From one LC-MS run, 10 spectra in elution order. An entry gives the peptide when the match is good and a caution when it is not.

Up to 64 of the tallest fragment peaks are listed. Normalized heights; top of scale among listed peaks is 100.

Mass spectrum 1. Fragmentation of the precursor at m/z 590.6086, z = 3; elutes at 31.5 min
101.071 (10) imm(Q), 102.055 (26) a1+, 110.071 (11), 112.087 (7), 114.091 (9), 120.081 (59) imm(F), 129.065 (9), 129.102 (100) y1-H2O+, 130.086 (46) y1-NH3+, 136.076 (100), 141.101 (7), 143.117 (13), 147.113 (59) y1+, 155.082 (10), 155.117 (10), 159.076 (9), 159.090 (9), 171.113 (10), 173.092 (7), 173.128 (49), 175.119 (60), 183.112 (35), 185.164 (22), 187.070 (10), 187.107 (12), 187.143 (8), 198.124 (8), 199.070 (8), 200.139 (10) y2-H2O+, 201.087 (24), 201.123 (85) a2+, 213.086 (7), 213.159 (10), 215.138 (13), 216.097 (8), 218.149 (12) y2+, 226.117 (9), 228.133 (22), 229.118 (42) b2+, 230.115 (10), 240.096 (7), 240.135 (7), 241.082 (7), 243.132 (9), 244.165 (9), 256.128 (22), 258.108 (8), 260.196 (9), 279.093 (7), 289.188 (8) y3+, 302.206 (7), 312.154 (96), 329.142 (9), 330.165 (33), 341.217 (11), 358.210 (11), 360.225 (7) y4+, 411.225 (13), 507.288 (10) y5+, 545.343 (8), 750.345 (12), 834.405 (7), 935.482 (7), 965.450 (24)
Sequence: EVAEQEVSDQM(ox)FAAAK as its M+1 isotope
Reliability: probable

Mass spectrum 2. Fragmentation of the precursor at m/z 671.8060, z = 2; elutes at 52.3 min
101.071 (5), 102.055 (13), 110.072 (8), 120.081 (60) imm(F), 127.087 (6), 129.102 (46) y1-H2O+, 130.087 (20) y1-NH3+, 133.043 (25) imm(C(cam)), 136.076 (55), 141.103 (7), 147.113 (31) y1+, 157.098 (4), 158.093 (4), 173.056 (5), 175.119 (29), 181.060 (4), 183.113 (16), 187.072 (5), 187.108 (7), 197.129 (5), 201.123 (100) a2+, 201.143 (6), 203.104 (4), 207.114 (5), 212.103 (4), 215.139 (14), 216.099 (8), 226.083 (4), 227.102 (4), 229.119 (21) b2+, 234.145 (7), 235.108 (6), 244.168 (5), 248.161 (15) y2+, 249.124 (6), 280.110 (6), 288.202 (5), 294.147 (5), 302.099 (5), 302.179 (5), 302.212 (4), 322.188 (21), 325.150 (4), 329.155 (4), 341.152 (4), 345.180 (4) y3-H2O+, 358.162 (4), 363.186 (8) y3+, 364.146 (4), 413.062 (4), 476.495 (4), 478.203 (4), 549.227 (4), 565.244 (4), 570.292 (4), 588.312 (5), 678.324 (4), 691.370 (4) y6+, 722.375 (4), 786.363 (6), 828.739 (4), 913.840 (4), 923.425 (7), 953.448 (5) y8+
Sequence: DLC(cam)FDTNIDTK as its M+1 isotope
Reliability: confident

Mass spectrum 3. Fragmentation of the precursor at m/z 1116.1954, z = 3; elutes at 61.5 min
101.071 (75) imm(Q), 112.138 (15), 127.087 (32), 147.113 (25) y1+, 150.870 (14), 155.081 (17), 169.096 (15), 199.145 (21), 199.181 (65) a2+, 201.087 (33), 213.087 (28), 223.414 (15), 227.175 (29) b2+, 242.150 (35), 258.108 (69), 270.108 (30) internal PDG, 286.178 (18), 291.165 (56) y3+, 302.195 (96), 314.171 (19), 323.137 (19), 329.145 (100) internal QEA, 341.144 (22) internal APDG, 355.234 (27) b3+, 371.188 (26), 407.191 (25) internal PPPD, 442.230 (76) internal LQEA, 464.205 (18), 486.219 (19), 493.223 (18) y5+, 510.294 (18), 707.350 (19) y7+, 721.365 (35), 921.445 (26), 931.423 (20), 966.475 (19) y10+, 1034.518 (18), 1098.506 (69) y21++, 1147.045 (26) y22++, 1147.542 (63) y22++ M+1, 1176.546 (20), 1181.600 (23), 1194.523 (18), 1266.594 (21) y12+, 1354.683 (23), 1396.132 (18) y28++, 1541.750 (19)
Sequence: ILQEAPDGATGPPPDGYEVTAHYTGTLTSDGSK as its M+1 isotope
Reliability: probable

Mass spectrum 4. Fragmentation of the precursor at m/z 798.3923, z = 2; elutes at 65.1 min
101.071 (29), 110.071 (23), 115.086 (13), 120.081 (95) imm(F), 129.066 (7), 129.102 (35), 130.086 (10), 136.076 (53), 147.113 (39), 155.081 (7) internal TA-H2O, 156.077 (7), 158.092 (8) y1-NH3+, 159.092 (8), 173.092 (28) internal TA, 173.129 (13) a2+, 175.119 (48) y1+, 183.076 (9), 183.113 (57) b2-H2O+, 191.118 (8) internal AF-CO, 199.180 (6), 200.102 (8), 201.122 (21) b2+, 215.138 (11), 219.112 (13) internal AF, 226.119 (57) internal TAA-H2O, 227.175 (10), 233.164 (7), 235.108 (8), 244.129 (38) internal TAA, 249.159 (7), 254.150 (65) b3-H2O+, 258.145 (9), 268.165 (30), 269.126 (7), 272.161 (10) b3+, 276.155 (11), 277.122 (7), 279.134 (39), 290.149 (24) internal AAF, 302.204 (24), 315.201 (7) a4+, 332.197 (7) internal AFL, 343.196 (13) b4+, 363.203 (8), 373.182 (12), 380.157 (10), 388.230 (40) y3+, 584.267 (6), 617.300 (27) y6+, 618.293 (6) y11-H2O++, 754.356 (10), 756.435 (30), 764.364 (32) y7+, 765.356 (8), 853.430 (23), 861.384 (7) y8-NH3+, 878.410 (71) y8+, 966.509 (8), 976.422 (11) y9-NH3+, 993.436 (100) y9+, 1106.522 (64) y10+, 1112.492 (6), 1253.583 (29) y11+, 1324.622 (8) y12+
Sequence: VTAAFLN(deam)NFGGDNVR
Reliability: confident

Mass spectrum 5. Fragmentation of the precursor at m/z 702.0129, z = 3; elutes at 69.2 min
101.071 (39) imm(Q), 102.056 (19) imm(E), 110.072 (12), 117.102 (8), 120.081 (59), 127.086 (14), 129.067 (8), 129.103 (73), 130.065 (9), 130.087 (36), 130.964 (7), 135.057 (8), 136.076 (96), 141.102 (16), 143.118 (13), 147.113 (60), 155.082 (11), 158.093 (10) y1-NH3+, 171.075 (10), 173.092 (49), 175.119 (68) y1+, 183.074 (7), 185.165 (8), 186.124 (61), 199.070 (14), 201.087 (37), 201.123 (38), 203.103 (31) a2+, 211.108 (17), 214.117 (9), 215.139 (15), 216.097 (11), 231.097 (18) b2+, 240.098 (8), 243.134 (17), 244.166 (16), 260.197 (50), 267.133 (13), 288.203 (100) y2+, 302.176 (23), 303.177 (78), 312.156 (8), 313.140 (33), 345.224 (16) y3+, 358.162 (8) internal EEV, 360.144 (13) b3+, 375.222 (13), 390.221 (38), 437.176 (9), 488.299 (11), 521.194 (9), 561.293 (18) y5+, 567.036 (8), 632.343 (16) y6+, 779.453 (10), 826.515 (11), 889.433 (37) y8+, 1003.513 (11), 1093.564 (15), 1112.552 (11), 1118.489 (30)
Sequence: TEEVLESQNALEQASEGLR as its M+1 isotope
Reliability: probable

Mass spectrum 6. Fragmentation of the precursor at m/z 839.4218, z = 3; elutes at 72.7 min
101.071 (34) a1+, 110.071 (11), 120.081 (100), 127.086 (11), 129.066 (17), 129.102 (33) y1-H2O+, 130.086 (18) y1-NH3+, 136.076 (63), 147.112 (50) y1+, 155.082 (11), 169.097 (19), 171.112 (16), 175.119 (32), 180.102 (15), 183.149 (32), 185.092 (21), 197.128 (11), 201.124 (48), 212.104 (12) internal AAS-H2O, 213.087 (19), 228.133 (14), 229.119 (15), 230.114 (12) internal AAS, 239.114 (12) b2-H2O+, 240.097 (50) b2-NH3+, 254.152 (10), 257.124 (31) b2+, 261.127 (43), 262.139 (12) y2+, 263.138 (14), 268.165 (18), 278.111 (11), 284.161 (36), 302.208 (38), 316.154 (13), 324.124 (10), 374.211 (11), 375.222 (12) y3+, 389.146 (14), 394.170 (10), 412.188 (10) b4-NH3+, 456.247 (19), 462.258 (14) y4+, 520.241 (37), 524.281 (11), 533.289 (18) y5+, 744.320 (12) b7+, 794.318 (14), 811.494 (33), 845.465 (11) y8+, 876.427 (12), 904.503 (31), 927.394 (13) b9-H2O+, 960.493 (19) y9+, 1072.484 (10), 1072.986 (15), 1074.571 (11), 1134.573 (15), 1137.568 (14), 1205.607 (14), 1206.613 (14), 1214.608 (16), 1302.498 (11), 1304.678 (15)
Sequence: QQTADEASNLQQQIDLQAASIDK as its M+1 isotope
Reliability: probable

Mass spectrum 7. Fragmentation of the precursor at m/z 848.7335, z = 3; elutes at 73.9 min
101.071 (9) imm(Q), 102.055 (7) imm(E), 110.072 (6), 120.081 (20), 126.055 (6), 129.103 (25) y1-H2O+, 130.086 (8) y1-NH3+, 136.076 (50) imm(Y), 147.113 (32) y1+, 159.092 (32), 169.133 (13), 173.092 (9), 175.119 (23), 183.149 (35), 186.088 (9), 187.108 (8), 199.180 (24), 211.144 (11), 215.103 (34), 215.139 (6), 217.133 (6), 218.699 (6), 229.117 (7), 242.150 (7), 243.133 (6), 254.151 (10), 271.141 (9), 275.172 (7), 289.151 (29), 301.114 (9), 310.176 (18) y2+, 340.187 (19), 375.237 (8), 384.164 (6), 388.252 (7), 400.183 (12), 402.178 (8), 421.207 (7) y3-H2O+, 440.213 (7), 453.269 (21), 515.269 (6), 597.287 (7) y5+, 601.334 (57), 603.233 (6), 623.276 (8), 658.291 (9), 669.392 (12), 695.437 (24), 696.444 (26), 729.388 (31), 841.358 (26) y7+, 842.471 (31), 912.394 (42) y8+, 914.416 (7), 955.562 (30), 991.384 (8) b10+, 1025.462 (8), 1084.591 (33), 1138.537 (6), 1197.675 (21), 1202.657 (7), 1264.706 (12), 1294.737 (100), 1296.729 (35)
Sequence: SGGESENTTQVATAALLAEDSAEYK as its M+2 isotope
Reliability: probable

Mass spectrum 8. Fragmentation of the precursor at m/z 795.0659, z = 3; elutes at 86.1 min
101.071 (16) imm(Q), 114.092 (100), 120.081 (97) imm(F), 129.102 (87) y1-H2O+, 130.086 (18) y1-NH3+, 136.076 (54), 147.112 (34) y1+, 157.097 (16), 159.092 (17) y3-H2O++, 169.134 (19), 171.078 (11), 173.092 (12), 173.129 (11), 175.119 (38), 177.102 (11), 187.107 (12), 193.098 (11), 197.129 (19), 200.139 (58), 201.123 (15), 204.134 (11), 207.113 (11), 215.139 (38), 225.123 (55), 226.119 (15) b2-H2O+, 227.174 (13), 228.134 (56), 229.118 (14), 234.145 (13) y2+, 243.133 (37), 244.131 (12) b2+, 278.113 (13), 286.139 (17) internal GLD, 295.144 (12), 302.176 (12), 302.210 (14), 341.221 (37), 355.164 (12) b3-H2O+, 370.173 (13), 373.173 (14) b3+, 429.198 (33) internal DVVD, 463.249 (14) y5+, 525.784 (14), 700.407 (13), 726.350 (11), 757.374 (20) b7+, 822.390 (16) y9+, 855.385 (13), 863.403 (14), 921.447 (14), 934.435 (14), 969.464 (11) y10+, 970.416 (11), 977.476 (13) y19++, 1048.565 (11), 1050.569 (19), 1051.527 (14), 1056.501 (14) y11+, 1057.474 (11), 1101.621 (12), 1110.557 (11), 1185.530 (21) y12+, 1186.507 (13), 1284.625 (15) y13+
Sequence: (carb)-VTEGLDVVDKVESFGSQSGATSK
Reliability: probable

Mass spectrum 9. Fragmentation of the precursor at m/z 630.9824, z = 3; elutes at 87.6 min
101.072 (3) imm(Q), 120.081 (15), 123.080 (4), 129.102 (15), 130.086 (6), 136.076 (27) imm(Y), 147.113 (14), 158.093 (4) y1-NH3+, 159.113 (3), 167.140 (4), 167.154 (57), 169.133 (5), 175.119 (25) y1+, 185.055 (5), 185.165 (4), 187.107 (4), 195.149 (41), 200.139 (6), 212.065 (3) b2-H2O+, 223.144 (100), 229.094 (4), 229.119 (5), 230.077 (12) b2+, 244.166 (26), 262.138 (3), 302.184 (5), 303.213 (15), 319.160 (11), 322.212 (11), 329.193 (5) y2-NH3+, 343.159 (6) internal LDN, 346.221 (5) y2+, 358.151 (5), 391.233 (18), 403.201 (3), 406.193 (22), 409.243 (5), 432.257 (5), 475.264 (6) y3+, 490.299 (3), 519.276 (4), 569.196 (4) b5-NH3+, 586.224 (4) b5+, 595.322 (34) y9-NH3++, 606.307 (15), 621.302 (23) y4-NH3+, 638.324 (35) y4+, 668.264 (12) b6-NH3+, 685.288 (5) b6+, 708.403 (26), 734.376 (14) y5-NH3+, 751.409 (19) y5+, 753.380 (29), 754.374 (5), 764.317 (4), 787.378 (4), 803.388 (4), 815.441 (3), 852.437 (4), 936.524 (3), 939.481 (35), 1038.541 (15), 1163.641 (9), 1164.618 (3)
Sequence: DNQNNVLDNLLYEK(carb)R
Reliability: probable

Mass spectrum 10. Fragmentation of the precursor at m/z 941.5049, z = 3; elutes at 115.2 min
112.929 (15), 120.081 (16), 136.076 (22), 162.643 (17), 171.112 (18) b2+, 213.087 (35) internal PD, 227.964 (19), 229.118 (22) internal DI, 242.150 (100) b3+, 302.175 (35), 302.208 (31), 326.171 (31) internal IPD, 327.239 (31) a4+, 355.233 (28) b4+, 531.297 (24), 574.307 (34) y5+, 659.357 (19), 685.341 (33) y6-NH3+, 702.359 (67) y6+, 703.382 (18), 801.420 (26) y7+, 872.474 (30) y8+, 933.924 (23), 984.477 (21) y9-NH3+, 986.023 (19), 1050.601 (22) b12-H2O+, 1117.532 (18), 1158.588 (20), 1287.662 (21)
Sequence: VAAIIGQGGTSIPDIVETVEAVQGGNK(carb)R
Reliability: unlikely

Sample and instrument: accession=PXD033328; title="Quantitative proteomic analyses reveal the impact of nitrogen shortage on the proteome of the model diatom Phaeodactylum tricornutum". Derived from Phaeodactylum tricornutum. Sample conditions: strain: Pt1 CCMP2561; material: cells; time: 7 days. Digest: trypsin. The instrument was Q Exactive HF, and the fragmentation method was HCD.